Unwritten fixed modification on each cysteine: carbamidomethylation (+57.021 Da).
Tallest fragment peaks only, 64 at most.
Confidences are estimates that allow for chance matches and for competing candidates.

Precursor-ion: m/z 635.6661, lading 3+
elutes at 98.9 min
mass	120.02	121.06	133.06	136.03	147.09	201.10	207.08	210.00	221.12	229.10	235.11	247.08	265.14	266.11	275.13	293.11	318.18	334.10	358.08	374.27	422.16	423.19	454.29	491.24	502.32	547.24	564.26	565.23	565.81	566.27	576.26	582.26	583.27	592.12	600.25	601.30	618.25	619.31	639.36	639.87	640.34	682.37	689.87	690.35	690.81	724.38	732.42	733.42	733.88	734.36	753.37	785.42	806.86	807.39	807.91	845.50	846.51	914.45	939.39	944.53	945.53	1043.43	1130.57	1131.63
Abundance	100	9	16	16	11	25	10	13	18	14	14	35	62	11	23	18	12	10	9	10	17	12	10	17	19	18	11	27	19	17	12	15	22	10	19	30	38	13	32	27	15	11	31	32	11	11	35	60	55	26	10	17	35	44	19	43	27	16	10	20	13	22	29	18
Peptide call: EYFSTFGEVLMVQVKK (0.99)
Modifications: none
Formula: C89H137N19O25S
Calculated monoisotopic mass: 1903.9754 Da
Mass error: +0.6 ppm
Explained intensity: 49%
Bond coverage: 13 of 15
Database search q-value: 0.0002
Species: Homo sapiens
Residues whose order the peaks leave open: E1-Y2, G7-E8
Peak labels:
immonium F 120.02
immonium Y 136.03
y1 147.09
a2 265.14
y2 275.13
b2 293.11
y3 374.27
b3-H2O 422.16
y4 502.32
y10^2 565.81
a5 600.25
y5 601.30
y11^2 639.36
y12^2 690.35
y6 732.42
y13^2 733.42
y14^2 807.39
y7 845.50
y7 iso1 846.51
y8 944.53
y8 iso1 945.53
y10 1130.57
y10 iso1 1131.63

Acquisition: The sample is from Homo sapiens. The protease used was trypsin. Instrument and fragmentation method: Orbitrap Fusion Lumos, HCD. Fragment tolerance: 0.5 m/z.